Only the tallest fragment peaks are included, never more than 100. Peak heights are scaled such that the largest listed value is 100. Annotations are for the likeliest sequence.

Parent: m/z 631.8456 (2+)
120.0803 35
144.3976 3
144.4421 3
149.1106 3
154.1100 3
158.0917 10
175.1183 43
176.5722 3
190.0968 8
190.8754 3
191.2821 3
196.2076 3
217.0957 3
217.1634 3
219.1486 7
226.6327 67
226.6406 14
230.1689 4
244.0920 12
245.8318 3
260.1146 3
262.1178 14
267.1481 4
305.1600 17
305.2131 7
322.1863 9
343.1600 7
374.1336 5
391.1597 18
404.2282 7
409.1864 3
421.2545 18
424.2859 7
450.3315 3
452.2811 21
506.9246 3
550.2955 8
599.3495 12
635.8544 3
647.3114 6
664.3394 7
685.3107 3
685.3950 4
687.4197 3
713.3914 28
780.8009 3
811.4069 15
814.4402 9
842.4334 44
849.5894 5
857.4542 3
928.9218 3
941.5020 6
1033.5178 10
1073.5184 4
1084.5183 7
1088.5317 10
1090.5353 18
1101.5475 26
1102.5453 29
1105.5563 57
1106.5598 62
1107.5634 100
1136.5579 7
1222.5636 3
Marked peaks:
175.12: y1 +R
322.19: y2 +F
421.25: y3 +V
550.30: y4 +E
664.34: y5 +N
811.41: y6 +F
452.28: b1 +(tmtpro)-F
599.35: b2 +F
713.39: b3 +N
842.43: b4 +E
941.50: b5 +V
158.09: y1-NH3
305.16: y2-NH3
404.23: y3-NH3
647.31: y5-NH3
424.29: a1
685.40: a3
814.44: a4
343.16: internal NEV
391.16: internal FNE
120.08: imm F
305.21: whole tag
Best candidate: (tmtpro)-FFNEVFR, near certain, 99%
Mods: a TMTpro tag on the N-terminus | Formula: C55[13C]7H88N12[15N]2O14 | Error: -1.1 ppm | Matched intensity: 39% | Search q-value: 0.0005

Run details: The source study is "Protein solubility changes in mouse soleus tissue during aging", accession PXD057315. The sample was sourced from Mus musculus. Sample conditions: run type: fraction series; material: soleus muscle; fraction: 30. Proteolysis was carried out with trypsin. Instrument = Orbitrap Exploris 480; fragmentation = HCD.